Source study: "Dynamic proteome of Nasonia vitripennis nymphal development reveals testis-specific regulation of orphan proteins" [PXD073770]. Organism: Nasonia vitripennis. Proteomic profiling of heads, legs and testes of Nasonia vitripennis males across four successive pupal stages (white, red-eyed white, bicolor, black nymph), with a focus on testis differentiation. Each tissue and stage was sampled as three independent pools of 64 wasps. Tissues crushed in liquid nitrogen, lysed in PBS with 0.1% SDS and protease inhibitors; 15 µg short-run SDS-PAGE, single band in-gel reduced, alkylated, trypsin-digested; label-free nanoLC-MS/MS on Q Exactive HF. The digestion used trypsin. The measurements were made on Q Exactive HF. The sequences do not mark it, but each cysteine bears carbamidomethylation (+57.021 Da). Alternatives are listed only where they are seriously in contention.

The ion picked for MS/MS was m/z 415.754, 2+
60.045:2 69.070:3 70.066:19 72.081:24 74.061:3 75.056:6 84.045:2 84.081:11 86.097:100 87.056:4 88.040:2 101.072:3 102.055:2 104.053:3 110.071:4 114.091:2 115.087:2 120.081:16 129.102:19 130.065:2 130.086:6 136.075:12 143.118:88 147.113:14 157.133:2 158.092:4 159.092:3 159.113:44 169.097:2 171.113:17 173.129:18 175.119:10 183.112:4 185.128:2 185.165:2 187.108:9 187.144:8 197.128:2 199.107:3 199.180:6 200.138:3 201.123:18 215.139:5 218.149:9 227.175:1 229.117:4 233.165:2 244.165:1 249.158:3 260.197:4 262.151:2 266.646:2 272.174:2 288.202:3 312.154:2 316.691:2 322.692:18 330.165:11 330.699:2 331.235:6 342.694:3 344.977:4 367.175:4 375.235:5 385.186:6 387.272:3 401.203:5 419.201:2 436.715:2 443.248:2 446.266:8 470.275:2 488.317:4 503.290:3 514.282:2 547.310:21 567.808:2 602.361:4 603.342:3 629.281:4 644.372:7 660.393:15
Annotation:
| m/z | ion |
|---|---|
| 147.113 | y1 |
| 218.149 | y2 |
| 331.235 | y3 |
| 446.266 | y4 |
| 547.310 | y5 |
| 660.393 | y6 |
| 330.699 | y6++ |
| 171.113 | b2 |
| 129.102 | y1-H2O |
| 130.086 | y1-NH3 |
| 200.138 | y2-H2O |
| 201.123 | y2-NH3 |
| 143.118 | a2 |
| 157.133 | internal-LA-CO |
| 185.128 | internal-LA |
| 187.144 | internal-IT-CO |
| 197.128 | internal-IT-H2O |
| 199.180 | internal-II-CO |
| 215.139 | internal-IT |
| 227.175 | internal-II |
| 229.117 | internal-DL |
| 312.154 | internal-ITD-H2O |
| 330.165 | internal-ITD |
| 401.203 | internal-TDLA |
| 443.248 | internal-IITD |
| 74.061 | immonium T |
| 84.081 | immonium K-NH3 |
| 86.097 | immonium L/I |
| 88.040 | immonium D |
Match: GIITDLAK 99%
Theoretical neutral mass: 829.4909 Da | Share of listed intensity explained: 57% | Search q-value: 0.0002